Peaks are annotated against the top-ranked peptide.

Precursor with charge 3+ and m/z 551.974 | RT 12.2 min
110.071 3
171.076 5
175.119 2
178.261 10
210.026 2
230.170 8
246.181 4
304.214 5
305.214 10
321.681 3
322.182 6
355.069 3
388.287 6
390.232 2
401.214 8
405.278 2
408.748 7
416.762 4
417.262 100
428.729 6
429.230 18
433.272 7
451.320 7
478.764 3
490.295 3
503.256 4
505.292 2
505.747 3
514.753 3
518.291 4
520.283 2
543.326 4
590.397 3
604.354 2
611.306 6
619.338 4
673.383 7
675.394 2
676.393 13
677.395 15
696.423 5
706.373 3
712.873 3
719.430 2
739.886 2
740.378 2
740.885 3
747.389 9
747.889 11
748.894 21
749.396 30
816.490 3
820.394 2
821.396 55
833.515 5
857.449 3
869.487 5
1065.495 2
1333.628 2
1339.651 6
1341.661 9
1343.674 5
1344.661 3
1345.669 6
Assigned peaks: {"451.320": "y1 +K[+304.2071]", "304.214": "y2 2+ +R", "833.515": "y4 +PE", "417.262": "y4 2+", "518.291": "y6 2+ +SD", "433.272": "b1 +[+304.2071]-Q", "490.295": "b2 +G", "619.338": "b3 +E", "706.373": "b4 +S", "821.396": "b5 +D", "590.397": "y2-NH3", "719.430": "y3-NH3", "816.490": "y4-NH3", "408.748": "y4-NH3 2+", "405.278": "a1", "305.214": "tag ion"}
Candidate peptides:
1. [+304.2071]-QGESDPERK[+304.2071]: high
Formula: C57[13C]14H118N16[15N]4O24
Matched intensity: 44%
Bond coverage: 7 of 8
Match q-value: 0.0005

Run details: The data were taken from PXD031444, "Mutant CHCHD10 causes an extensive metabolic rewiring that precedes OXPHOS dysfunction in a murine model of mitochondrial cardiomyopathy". Derived from Mus musculus. enzyme=trypsin. Fragment spectra were generated by HCD and measured on Orbitrap Fusion Lumos.